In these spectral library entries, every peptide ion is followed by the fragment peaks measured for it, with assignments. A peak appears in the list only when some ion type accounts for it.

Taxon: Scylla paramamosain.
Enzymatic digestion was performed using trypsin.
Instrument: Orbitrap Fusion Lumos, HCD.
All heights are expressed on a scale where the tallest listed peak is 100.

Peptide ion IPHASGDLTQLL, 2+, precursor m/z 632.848
101.071; 29 imm. Q
110.071; 100 imm. H
132.102; 15 y1
183.149; 12 a2
211.144; 8 b2
245.186; 22 y2
306.156; 10 int PHA
330.192; 13 b3-H2O
348.203; 22 b3
419.240; 16 b4
506.271; 8 b5
565.236; 44 int PHASGD
650.324; 9 a7
660.308; 15 b7-H2O
678.319; 98 b7
763.408; 22 a8
791.403; 51 b8
874.441; 45 b9-H2O
892.451; 14 b9
1002.500; 10 b10-H2O
1020.509; 22 b10
Estimated confidence: 0.99

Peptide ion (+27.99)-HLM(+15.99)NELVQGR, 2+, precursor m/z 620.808
101.071; 8 imm. Q
102.055; 10 imm. E
110.071; 100 imm. H
138.066; 10 a1
158.092; 11 y1-NH3
166.061; 85 b1
175.119; 47 y1
228.134; 7 int VQ
232.140; 12 y2
251.150; 23 a2
261.135; 10 b2-H2O
279.145; 31 b2
343.173; 7 y3-NH3
357.176; 7 int NEL
360.198; 15 y3
459.266; 15 y4
572.351; 25 y5
669.262; 9 b5
683.384; 7 y6-H2O
701.392; 14 y6
798.409; 8 y7-NH3
815.435; 40 y7
898.472; 87 y8-CH4SO
962.471; 7 y8
1011.556; 28 y9-CH4SO
Estimated confidence: 0.90

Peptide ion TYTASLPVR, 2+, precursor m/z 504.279
136.076; 46 imm. Y
158.092; 7 y1-NH3
175.119; 37 y1
237.123; 100 a2
247.108; 5 b2-H2O
265.118; 14 b2
348.155; 7 b3-H2O
354.213; 28 y3-NH3
371.240; 19 y3
484.324; 9 y4
571.356; 34 y5
642.393; 36 y6
743.440; 94 y7
Estimated confidence: 0.99